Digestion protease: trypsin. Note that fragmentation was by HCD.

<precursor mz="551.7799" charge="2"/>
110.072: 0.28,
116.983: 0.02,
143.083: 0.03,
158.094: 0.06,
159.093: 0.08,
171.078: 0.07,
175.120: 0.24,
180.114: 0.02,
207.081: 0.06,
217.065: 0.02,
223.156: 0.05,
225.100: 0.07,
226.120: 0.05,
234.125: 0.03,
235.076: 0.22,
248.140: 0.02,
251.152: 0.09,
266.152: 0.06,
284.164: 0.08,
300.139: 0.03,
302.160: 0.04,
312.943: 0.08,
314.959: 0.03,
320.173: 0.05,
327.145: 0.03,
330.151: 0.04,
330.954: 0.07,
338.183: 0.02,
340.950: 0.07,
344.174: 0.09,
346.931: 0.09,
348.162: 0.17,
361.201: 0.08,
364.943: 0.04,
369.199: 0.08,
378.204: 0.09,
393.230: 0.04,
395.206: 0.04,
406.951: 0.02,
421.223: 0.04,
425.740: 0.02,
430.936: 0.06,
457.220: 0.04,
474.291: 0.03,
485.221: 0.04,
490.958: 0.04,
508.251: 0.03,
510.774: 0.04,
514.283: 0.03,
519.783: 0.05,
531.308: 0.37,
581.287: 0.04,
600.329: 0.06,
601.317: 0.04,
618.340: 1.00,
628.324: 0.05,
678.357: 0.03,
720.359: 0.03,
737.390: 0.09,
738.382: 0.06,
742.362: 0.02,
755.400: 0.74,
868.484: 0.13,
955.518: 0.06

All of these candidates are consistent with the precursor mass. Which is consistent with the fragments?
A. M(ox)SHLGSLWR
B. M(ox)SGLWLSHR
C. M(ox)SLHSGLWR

M(ox)SLHSGLWR, labeled C. Matching b and y ions: 9 for A, 4 for B and 13 for C.

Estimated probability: 0.99
Matched peaks: Imm-H (110.072), y(1)-NH3 (158.094), Imm-W (159.093), b(2)-CH4SO (171.078), y(1) (175.120), a(2) (207.081), b(2)-H2O (217.065), LH-CO internal (223.156), HS internal (225.100), b(2) (235.076), LH internal (251.152), b(3)-CH4SO (284.164), SLH-H2O internal (320.173), b(3)-H2O (330.151), SLH internal (338.183), y(2)-NH3 (344.174), b(3) (348.162), y(2) (361.201), y(6)-H2O++ (369.199), y(6)++ (378.204), LHSG internal (395.206), b(4)-CH4SO (421.223), y(7)-H2O++ (425.740), y(3) (474.291), b(4) (485.221), b(5)-CH4SO (508.251), y(4)-NH3 (514.283), p-CH4SO++ (519.783), y(4) (531.308), y(5)-H2O (600.329), y(5)-NH3 (601.317), y(5) (618.340), b(7)-CH4SO (678.357), y(6)-H2O (737.390), b(7) (742.362), y(6) (755.400), y(7) (868.484), y(8) (955.518)